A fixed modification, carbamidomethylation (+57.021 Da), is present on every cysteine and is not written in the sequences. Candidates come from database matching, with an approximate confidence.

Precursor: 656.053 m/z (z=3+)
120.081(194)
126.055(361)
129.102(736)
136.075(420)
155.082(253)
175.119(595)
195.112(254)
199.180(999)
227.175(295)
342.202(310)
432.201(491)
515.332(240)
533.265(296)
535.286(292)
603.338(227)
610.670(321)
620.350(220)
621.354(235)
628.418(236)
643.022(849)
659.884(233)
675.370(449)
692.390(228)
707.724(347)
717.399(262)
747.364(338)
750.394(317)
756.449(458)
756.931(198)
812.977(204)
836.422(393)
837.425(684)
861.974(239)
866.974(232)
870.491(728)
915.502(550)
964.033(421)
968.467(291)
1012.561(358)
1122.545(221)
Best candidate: LIDLKDKQQQQLLNLR [high]
Formula: C86H152N26O26
Share of listed intensity explained: 27%
Cleavages seen: 6 of 15
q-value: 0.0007
Precursor neutral mass: 1965.137 Da
Peak identities: y1 (175.119), a2 (199.180), b2 (227.175), b3 (342.202), y4 (515.332), y5 (628.418), y11²⁺ (692.390), y13²⁺ (812.977), y14-NH3²⁺ (861.974), y14²⁺ (870.491)

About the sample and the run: Species listed for the study: Mus musculus and Rattus norvegicus. The sample: material: brain membrane fraction; treatment: none (input membranes); method: Q Exactive HF-X, HCD top25. Enzyme: trypsin. Acquired with HCD fragmentation.